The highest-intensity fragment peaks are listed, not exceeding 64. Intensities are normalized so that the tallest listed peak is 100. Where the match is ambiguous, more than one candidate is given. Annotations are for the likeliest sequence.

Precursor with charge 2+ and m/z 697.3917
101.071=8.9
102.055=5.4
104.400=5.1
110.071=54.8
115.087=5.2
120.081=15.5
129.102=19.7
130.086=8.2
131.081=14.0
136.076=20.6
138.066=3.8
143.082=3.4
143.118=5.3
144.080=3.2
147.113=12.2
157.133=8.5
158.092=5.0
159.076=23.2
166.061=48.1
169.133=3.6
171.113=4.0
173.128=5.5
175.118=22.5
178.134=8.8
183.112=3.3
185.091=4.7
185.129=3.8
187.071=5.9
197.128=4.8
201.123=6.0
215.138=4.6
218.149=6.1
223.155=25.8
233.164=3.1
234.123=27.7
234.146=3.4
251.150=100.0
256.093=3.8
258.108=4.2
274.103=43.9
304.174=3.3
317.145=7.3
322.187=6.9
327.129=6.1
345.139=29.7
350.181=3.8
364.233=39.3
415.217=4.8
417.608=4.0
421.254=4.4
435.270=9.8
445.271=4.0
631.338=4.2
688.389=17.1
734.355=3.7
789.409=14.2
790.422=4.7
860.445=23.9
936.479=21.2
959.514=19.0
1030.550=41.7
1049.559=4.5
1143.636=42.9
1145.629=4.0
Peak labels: 102.055 [imm E]; 110.071 [imm H]; 143.118 [int(AV-CO)]; 157.133 [int(LA-CO)]; 158.092 [y1-NH3]; 171.113 [int(AV)]; 173.128 [int(TV-CO)]; 175.118 [y1]; 183.112 [int(TV-H2O)]; 185.129 [int(LA)]; 201.123 [int(TV)]; 223.155 [a2]; 251.150 [b2]; 322.187 [int(HLA)]; 364.233 [b3]; 421.254 [int(HLAV)]; 435.270 [b4]; 860.445 [y8]; 959.514 [y9]; 1030.550 [y10]; 1143.636 [y11]
Assignment: IHLAVGDTVLAER (99%)
PTMs: none
Chemical formula: C61H104N18O19
Calculated mass: 1392.7725 Da
Error: -2.6 ppm
Explained intensity: 49%
Cleavages seen: 5 of 12
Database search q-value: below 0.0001
Protein match: Dihydroxy-acid dehydratase 1 (ilvD1, Q7WQA2)
Location: 559-571
Protein's organism: Bordetella bronchiseptica
Precursor neutral mass: 1392.769 Da
Stretches of unproven order: I1-H2, G6-E12
Likely also present: SADAIFTGGENLAK [z=2] - 147.113 [y1]; 159.076 [b2]; 218.149 [y2]; 274.103 [b3]; 345.139 [b4]; 631.338 [y6]; 789.409 [y8]; 936.479 [y9]; 1049.559 [y10]

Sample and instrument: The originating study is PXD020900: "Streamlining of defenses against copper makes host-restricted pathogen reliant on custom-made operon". Taxon: Bordetella bronchiseptica. Sample conditions: material: cells; medium: Stainer-Scholte medium. The protease used was trypsin. Measured on Q Exactive.